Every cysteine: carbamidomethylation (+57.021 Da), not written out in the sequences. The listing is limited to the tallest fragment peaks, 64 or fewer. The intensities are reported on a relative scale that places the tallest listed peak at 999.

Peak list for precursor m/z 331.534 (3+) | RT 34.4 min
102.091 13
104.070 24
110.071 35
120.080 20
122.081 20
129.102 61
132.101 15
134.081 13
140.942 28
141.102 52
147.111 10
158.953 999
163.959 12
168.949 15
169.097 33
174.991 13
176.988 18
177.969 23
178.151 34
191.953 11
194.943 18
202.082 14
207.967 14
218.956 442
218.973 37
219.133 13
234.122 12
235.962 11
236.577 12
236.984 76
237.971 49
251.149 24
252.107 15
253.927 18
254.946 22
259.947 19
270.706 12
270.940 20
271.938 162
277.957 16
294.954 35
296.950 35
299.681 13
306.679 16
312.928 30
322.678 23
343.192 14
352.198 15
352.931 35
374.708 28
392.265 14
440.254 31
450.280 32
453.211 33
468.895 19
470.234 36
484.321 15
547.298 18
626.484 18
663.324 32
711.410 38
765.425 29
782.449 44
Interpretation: IPAKLHNSL (high)
Calculated monoisotopic mass: 991.5815 Da
Explained intensity: 9%
Bonds covered: 6 of 8
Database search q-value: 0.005
Protein match: Vigilin (HDLBP, Q00341)
Residues: 660-668
Organism: Homo sapiens
Residues whose order the peaks leave open: K4-L5, H6-N7
Peak labels:
110.071: imm H
132.101: y1
219.133: y2
392.265: b4-H2O
440.254: y8(2+)
453.211: y4-NH3
470.234: y4
711.410: y6
765.425: y7-NH3
782.449: y7

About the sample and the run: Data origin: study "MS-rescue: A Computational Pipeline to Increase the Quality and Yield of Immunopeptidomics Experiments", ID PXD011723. The sample was taken from Homo sapiens. Immunopeptidomics of the Jurkat T-cell leukemia line, in which HLA class I peptides were isolated after cell lysis with different detergents at concentrations above or below their critical micelle concentration. The data serve to test a computational pipeline that refines peptide-spectrum assignment using the HLA allele binding specificities of the cell line. Digestion enzyme: none used. Instrument | Orbitrap Fusion Lumos.